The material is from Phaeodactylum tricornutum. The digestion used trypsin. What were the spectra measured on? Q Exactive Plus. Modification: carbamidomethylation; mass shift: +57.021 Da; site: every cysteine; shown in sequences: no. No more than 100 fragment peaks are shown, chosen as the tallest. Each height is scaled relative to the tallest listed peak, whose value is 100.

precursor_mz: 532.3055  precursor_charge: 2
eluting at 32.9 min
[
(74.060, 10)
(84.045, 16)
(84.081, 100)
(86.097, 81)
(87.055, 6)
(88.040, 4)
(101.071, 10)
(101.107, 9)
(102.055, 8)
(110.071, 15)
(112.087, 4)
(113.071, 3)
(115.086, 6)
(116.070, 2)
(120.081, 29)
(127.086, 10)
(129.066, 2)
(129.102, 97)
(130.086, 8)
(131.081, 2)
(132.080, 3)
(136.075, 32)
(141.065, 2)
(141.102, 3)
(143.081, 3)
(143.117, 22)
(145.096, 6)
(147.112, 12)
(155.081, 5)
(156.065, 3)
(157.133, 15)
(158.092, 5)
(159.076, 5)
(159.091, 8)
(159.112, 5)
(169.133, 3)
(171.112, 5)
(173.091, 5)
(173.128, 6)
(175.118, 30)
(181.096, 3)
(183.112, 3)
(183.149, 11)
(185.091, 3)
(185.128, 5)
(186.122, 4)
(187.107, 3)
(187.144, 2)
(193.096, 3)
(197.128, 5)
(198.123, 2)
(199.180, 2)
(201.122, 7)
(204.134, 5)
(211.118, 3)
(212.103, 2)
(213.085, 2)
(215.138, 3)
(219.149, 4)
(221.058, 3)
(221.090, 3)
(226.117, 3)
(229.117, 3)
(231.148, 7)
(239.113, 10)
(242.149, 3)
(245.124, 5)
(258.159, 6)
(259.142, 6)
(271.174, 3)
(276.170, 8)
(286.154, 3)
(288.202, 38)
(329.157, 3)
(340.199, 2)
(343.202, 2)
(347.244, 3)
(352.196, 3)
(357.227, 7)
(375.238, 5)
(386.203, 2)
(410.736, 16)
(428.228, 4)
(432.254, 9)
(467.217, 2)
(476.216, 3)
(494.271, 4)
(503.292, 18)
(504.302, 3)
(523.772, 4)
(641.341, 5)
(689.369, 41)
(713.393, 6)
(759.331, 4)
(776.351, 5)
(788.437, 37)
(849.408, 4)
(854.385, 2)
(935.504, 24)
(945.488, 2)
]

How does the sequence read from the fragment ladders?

Charge 2+ and m/z 532.3055 put the neutral mass of the precursor at 1062.596 Da.

y series | from C-terminus | start H2O + H+ (19.018):
y1 175.118: +156.100 = R
y 432.254: +257.136 = a gap that fits A + W, or E + K, or R + T (order open)
y 503.292: +71.038 = A
y 689.369: +186.077 = W
y 788.437: +99.068 = V
y 935.504: +147.067 = F
Gap between the last y ion and the whole peptide (MH+): 128.10 = K

b series, reading in from the N-terminus, initial value a proton (1.007):
b2 276.170: +275.163 = a gap that fits F + K (order open)
b3 375.238: +99.068 = V

From these steps alone: KFVWA<gap 257.136>R.

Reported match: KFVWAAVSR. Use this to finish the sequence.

Gap 257.136 -> AVS (257.138)
Calculated mass 1062.597 Da; observed 1062.596 Da.

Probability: 0.99
Peak identities: 84.08 [imm(K-NH3)], 101.11 [a1], 112.09 [imm(R-NH3)], 120.08 [imm(F)], 158.09 [y1-NH3], 159.09 [imm(W)], 175.12 [y1], 242.15 [int. AAV], 245.12 [y2-NH3], 258.16 [b2-H2O], 259.14 [b2-NH3], 276.17 [b2], 329.16 [int. WAA], 347.24 [a3], 352.20 [b6²⁺], 357.23 [b3-H2O], 375.24 [b3], 428.23 [int. VWAA], 432.25 [y4], 503.29 [y5], 689.37 [y6], 788.44 [y7], 935.50 [y8]